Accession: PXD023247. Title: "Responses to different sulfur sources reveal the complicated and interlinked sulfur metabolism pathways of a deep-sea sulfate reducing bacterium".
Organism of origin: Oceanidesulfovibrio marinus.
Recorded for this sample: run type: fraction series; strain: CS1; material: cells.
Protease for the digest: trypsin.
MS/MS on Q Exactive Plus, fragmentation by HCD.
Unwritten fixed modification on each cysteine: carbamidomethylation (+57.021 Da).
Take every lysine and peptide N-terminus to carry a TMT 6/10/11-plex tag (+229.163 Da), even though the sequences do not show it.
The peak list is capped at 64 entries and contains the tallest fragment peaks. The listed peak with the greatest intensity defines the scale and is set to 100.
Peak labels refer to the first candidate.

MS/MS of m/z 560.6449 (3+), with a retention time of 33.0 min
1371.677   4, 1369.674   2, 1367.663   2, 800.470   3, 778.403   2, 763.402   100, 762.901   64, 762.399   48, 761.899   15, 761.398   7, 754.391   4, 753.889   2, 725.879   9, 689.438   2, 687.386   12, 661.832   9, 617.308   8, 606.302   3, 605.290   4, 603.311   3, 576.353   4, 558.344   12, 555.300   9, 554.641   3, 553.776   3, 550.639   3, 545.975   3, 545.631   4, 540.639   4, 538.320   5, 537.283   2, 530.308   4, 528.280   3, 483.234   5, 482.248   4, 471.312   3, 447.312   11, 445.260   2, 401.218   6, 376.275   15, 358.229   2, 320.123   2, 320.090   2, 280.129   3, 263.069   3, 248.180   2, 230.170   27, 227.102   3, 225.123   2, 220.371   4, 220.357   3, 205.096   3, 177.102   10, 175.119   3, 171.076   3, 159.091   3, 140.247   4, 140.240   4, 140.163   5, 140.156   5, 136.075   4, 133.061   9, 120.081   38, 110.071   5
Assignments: none
Putative IDs: unidentified
Observed mass: 1678.913 Da